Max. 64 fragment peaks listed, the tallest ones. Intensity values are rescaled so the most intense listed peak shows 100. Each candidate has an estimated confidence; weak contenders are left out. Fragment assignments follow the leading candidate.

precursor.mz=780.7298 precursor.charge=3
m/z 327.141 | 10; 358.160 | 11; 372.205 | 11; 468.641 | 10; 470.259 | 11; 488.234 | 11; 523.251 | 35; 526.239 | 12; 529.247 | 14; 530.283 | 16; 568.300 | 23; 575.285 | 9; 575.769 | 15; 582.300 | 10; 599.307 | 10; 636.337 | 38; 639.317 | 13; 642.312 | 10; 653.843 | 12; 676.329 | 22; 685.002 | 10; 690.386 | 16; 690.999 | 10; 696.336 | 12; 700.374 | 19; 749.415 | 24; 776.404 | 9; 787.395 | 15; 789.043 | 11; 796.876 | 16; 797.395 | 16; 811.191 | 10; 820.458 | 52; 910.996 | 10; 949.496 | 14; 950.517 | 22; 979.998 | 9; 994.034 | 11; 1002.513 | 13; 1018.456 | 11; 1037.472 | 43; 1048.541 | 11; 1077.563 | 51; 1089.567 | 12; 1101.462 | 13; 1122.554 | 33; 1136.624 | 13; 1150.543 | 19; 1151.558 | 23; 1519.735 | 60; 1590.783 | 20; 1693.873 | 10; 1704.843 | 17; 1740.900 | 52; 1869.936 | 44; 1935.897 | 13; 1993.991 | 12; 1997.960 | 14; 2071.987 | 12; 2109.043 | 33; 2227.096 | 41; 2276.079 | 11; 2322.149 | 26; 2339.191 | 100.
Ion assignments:
- 358.160: b3
- 523.251: y4
- 530.283: y9-H2O++
- 575.769: b10++
- 636.337: y5
- 696.336: b12++
- 749.415: y6
- 776.404: y13-NH3++
- 820.458: y7
- 949.496: y8
- 1037.472: b9
- 1077.563: y9
- 1150.543: b10
- 1704.843: b15
- 1740.900: y15
- 1869.936: y16
- 2227.096: y19
Best match: IDQ(+0.98)LEGDHQLIQEALIFDNK
Conf.: 0.65
Lower-ranked matches: IDQLEGDHQ(+0.98)LIQEALIFDNK (prob. 0.25)
Protein's organism: Homo sapiens; Precursor neutral mass: 2339.168 Da

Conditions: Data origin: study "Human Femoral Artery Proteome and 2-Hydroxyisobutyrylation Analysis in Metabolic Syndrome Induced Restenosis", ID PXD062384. The sample was sourced from Homo sapiens. Peptides were produced with trypsin as the protease. For these measurements the instrument was timsTOF Pro. Fragment m/z values are singly charged equivalents where a charge could be assigned, and as recorded otherwise.